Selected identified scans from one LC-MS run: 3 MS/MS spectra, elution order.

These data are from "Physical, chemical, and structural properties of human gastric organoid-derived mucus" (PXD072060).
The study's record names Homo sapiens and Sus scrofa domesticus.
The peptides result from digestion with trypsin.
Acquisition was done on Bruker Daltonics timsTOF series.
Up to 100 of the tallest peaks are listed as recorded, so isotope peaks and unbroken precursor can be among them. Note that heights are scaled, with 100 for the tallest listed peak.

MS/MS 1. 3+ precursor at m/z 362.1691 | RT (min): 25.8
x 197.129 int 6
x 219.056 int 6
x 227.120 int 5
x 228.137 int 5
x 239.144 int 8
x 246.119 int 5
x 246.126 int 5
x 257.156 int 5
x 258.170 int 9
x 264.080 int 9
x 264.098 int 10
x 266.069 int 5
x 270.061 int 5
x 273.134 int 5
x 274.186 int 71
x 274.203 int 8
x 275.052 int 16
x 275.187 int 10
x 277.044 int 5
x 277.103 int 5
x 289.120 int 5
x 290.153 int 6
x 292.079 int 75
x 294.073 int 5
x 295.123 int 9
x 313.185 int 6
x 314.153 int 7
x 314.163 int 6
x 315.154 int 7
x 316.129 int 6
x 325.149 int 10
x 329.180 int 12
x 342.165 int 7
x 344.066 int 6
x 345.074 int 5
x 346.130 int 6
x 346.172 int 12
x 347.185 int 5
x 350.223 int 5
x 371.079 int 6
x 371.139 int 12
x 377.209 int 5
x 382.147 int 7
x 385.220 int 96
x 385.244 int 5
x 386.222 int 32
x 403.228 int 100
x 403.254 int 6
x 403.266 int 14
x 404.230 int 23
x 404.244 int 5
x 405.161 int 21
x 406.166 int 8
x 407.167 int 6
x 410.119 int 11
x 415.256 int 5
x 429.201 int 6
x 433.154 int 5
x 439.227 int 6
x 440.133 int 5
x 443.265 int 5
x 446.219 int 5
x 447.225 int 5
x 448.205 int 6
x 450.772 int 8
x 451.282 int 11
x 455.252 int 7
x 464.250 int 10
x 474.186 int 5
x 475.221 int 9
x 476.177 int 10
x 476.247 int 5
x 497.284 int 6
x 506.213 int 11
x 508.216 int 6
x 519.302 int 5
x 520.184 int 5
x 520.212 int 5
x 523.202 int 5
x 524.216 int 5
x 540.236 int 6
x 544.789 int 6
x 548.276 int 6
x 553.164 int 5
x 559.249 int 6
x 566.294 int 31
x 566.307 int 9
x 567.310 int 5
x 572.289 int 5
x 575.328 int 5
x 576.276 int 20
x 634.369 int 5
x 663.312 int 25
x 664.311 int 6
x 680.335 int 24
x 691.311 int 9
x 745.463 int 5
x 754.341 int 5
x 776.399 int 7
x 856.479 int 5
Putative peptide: MC(+57.02)LNYEVR
Confidence: 0.99
Mods: carbamidomethylation on C2
Precursor mass error: +1.2 ppm
Explained intensity: 49%
Bond coverage: 5 of 7
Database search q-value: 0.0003
From protein: Mucin-5AC (MUC5AC, P98088)
Order not shown by the fragments: M1-C2, V7-R8
Explained peaks:
257.16 → y2-NH3
264.08 → a2
274.19 → y2
275.19 → y2 isotope
292.08 → b2
385.22 → y3-H2O
386.22 → y3-H2O isotope
403.23 → y3
404.23 → y3 isotope
405.16 → b3
406.17 → b3 isotope
548.28 → y4-H2O
566.29 → y4
663.31 → y5-NH3
664.31 → y5-NH3 isotope
680.34 → y5
776.40 → y6-NH3

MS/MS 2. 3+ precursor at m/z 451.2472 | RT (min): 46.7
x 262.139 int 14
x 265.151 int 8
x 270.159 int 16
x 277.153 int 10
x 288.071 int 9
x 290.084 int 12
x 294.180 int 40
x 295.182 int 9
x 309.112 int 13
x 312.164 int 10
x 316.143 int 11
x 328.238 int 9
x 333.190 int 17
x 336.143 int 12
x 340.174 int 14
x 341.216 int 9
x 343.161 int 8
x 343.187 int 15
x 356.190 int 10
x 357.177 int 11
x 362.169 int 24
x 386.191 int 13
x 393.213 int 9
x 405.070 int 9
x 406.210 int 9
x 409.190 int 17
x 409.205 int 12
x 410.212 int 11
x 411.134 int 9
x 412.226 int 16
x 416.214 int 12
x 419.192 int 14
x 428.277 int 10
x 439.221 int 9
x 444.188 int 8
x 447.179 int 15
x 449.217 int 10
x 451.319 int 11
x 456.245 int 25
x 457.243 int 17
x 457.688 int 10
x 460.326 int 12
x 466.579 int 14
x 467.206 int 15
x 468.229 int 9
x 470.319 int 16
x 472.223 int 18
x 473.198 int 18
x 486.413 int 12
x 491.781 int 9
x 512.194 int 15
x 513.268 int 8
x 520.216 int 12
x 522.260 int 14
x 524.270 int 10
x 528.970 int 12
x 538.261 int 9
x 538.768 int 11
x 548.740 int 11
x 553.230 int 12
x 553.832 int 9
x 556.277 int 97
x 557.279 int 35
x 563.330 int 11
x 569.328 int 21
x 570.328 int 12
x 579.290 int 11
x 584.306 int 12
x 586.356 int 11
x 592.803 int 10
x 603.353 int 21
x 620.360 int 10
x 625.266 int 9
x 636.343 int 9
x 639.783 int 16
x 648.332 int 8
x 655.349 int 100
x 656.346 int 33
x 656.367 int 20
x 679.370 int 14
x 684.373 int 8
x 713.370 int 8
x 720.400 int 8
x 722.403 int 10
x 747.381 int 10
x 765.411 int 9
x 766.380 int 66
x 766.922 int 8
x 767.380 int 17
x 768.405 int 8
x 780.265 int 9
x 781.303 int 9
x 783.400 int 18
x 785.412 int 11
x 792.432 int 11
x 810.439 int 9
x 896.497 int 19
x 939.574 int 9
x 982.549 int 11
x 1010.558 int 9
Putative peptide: IVENIQVFDFK
Confidence: 0.99
Mods: none
Precursor mass error: +1.0 ppm
Explained intensity: 38%
Bond coverage: 6 of 10
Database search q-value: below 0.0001
Order not shown by the fragments: I1-N4, F10-K11
Explained peaks:
277.15 → y2-NH3
294.18 → y2
295.18 → y2 isotope
341.22 → internal-IQV
343.16 → internal-VEN
356.19 → internal-NIQ
357.18 → internal-ENI
362.17 → internal-VFD
409.21 → y3
439.22 → b4-NH3
456.25 → b4
538.26 → y4-H2O
556.28 → y4
557.28 → y4 isotope
569.33 → b5
570.33 → b5 isotope
655.35 → y5
679.37 → b6-H2O
766.38 → y6-NH3
767.38 → y6-NH3 isotope
783.40 → y6
896.50 → y7

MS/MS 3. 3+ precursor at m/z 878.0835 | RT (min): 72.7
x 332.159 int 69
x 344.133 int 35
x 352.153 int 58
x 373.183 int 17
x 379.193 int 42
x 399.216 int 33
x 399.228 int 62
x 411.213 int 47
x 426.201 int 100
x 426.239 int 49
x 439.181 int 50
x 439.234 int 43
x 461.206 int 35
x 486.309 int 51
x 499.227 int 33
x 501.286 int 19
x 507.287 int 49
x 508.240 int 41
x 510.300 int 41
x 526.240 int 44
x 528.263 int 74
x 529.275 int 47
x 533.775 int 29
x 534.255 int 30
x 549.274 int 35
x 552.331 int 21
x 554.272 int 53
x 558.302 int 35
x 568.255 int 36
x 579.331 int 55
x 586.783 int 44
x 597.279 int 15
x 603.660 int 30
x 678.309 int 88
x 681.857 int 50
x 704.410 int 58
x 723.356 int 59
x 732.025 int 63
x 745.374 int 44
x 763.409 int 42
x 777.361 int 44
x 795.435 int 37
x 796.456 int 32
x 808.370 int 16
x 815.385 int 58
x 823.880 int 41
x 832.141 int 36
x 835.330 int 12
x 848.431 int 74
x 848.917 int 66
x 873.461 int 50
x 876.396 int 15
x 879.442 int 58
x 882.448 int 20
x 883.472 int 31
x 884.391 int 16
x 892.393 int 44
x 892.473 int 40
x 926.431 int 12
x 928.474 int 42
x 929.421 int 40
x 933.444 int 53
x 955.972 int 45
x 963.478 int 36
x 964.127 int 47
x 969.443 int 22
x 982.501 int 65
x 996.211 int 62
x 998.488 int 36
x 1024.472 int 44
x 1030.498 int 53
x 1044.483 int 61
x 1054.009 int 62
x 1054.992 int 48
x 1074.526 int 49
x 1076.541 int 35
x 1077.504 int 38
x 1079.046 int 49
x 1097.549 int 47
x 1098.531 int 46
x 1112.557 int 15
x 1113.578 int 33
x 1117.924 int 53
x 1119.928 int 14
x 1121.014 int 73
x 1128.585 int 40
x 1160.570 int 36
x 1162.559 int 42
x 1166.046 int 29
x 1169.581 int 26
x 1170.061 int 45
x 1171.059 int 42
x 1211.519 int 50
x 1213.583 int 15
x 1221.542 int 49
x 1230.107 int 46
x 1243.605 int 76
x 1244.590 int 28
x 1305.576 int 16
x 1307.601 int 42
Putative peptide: GVEIEGPLSTETNWDIAHMISGFE
Confidence: 0.90
Mods: none
Precursor mass error: +4.7 ppm
Explained intensity: 13%
Bond coverage: 10 of 23
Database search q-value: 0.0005
From protein: Proteasome subunit beta type-4 (PSMB4, P28070)
Order not shown by the fragments: G1-I4, P7-L8, T10-E11, W14-I20, G22-E24
Explained peaks:
352.15 → y3
399.23 → b4
439.18 → y4
528.26 → b5
534.26 → y5-H2O
795.44 → b8
882.45 → b9
1024.47 → y18(2+)
1044.48 → y19-NH3(2+)
1097.55 → b20(2+)
1112.56 → b11
1160.57 → b22-H2O(2+)
1213.58 → b12
1305.58 → y11